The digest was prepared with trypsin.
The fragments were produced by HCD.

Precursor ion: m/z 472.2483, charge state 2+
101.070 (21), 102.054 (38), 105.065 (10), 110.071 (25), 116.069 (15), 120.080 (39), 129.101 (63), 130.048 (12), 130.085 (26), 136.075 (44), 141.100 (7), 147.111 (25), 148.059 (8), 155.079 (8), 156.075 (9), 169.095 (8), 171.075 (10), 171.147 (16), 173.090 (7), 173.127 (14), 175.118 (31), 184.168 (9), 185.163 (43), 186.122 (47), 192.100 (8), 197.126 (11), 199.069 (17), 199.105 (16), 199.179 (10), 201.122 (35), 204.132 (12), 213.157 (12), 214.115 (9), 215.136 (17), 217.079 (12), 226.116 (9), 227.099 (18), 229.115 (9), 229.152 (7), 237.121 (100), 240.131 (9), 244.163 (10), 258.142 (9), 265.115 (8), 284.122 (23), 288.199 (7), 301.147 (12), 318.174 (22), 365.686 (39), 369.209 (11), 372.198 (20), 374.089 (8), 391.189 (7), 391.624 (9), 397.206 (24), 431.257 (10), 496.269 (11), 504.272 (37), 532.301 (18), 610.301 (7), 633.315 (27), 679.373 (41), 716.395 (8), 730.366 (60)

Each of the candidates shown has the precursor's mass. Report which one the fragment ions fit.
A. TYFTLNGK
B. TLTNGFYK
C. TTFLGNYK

Option: A; peptide: TYFTLNGK. Matched b and y ions: 7 for A, 2 for B and 1 for C.

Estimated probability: 99%
Peak assignments: 120.080 = immonium F; 129.101 = y_1-H2O; 130.085 = y_1-NH3; 136.075 = immonium Y; 147.111 = y_1; 186.122 = y_2-H2O; 204.132 = y_2; 237.121 = a_2; 258.142 = y_5-NH3^2; 265.115 = b_2; 301.147 = y_3-NH3; 318.174 = y_3; 431.257 = y_4; 532.301 = y_5; 679.373 = y_6